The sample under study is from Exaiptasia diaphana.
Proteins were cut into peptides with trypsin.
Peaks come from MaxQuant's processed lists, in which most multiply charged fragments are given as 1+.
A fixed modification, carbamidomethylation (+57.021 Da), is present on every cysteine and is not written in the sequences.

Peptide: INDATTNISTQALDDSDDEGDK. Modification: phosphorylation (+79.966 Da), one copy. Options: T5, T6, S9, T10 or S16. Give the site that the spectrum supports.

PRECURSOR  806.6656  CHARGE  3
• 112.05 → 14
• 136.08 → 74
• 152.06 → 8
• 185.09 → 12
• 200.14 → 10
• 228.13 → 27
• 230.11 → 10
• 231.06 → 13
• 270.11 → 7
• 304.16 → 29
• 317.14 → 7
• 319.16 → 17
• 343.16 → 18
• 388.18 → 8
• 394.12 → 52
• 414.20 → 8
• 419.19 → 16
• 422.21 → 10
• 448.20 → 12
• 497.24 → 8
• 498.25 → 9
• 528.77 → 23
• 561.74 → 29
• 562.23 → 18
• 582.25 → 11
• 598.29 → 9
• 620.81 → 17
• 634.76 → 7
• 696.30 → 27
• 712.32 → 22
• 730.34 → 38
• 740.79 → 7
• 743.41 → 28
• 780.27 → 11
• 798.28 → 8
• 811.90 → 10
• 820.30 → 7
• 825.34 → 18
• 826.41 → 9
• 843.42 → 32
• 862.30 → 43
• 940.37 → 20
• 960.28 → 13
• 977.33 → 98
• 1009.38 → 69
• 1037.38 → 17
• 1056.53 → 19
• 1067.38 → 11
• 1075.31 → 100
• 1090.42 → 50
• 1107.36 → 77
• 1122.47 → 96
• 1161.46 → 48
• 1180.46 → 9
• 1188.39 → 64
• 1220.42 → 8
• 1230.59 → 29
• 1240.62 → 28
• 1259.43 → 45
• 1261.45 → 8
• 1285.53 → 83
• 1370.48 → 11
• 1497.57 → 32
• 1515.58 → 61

S16 is the modified position, so the peptide reads INDATTNISTQALDDS[+79.9663]DDEGDK. Modification at S16 explains y9 at 1075.31, y10 at 1188.39 and y11 at 1259.43; modification at T10 does not. Placement on S16 fits y9 at 1075.31, y10 at 1188.39 and y11 at 1259.43; placement on S9 does not. Ion evidence (y9 at 1075.31, y10 at 1188.39 and y11 at 1259.43) fits S16, not T6.

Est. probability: 0.99
Peak annotations: y3 (319.16) | y4 (448.20) | y8 (960.28) | y9 (1075.31) | y10 (1188.39) | y11 (1259.43) | b2 (228.13) | b3 (343.16) | b4 (414.20) | b7 (730.34) | b8 (843.42) | b12 (1230.59) | y8-H3PO4 (862.30) | y9-H3PO4 (977.33) | y10-H3PO4 (1090.42) | y11-H3PO4 (1161.46) | b5-H2O (497.24) | b6-H2O (598.29) | b7-H2O (712.32) | a2 (200.14) | internal-TQ (230.11) | internal-DD (231.06) | internal-TTN (317.14) | internal-ATTN (388.18)